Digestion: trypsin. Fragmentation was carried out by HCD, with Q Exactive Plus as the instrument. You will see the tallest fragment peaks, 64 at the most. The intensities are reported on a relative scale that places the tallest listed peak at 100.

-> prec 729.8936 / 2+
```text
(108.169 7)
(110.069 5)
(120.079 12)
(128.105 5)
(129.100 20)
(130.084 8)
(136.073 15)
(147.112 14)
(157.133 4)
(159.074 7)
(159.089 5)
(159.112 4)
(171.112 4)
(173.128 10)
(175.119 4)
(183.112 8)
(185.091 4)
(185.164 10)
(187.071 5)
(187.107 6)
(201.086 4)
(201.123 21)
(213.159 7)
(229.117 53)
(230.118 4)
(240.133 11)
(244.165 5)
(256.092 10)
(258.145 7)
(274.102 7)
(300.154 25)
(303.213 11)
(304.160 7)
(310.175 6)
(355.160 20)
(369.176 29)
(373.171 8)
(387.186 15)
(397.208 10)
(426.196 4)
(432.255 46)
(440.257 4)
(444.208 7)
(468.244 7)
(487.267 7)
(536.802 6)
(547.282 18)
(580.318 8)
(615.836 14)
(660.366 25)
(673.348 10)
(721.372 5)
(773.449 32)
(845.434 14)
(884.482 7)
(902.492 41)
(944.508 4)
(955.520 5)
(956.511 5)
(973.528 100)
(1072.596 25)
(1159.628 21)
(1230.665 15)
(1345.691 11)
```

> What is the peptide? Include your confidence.
IDASVAELLDERK
Reliability: secure

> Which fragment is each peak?
129.100 [y1-H2O] | 130.084 [y1-NH3] | 147.112 [y1] | 159.112 [int. SV-CO] | 171.112 [int. VA] | 187.071 [int. DA] | 187.107 [int. SV] | 201.086 [int. AE] | 201.123 [a2] | 229.117 [b2] | 240.133 [int. ASV-H2O] | 256.092 [int. DAS-H2O] | 258.145 [int. ASV] | 274.102 [int. DAS] | 300.154 [b3] | 303.213 [y2] | 369.176 [b4-H2O] | 373.171 [int. DASV] | 387.186 [b4] | 432.255 [y3] | 468.244 [b5-H2O] | 487.267 [y8++] | 536.802 [y9++] | 547.282 [y4] | 580.318 [y10++] | 615.836 [y11++] | 660.366 [y5] | 673.348 [y12++] | 721.372 [precursor-NH3++] | 773.449 [y6] | 884.482 [y7-H2O] | 902.492 [y7] | 955.520 [y8-H2O] | 973.528 [y8] | 1072.596 [y9] | 1159.628 [y10] | 1230.665 [y11] | 1345.691 [y12]

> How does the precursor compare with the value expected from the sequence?
The calculated m/z is 729.8936, so the error is +0.1 ppm.

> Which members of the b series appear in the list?
b2, b3 and b4.

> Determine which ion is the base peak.
The ion y8 gives the peak at m/z 973.528; it corresponds to the last 8 residues (AELLDERK), charge 1+.